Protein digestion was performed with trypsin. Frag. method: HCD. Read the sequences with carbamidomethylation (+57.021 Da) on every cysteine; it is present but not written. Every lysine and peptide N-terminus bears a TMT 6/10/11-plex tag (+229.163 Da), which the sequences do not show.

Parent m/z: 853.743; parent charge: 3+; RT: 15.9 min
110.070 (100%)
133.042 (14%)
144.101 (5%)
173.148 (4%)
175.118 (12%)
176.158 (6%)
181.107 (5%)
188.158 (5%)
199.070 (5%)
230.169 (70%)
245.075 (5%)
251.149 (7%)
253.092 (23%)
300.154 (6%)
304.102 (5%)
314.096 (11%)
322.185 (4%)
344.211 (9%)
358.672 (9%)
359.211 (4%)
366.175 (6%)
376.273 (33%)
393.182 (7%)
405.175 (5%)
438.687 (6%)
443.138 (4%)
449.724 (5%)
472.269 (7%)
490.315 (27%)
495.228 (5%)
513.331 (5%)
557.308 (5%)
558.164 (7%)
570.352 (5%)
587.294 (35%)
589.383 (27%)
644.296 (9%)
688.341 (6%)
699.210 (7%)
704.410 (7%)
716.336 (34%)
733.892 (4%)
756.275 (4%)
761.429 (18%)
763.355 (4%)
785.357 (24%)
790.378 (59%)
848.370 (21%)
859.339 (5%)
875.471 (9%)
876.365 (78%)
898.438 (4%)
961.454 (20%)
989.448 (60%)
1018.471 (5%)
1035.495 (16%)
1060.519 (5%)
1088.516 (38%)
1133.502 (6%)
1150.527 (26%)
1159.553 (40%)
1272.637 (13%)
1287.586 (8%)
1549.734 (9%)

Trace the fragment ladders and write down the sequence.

Precursor (3+) at m/z 853.743: neutral mass 2558.207 Da.

Reading from the C-terminal end, the y series starts at water plus a proton (19.018):
y1 376.273: +357.255 = K(+229.16)
y2 490.315: +114.042 = N
y3 589.383: +99.068 = V
y4 704.410: +115.027 = D
y5 761.429: +57.019 = G
y6 875.471: +114.042 = N
y7 1035.495: +160.024 = C(+57.02)
y8 1150.527: +115.032 = D
y9 1287.586: +137.059 = H
End of the y ladder to MH+: 1271.63 = residues left unassigned

The b-ion series, read from the N-terminus, with a start of 1.007 (one proton):
b1 344.211: +343.204 = N with the terminal +229.16
b2 472.269: +128.058 = Q
b3 587.294: +115.025 = D
b4 716.336: +129.042 = E
b5 876.365: +160.029 = C(+57.02)
b6 989.448: +113.083 = L/I
b7 1088.516: +99.068 = V
b8 1159.553: +71.037 = A
b9 1272.637: +113.084 = L/I

Matched peptide: NQDECIVALHDCNGDVNK. Calculated mass: 2558.226 Da. Caveat: nothing in these steps tells L from I.

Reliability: 99%
Fragment assignments: imm(H) (110.070); imm(C(cam)) (133.042); intact tag (230.169); int(DE) (245.075); int(LH) (251.149); int(HD) (253.092); int(ALH) (322.185); b1 (344.211); int(LHD) (366.175); y1 (376.273); b2 (472.269); y2 (490.315); b3 (587.294); y3 (589.383); y9^2 (644.296); a4 (688.341); y4 (704.410); b4 (716.336); y5 (761.429); a5 (848.370); b5-NH3 (859.339); y6 (875.471); b5 (876.365); a6 (961.454); b6 (989.448); y7-NH3 (1018.471); y7 (1035.495); a7 (1060.519); b7 (1088.516); y8-NH3 (1133.502); y8 (1150.527); b8 (1159.553); b9 (1272.637); y9 (1287.586)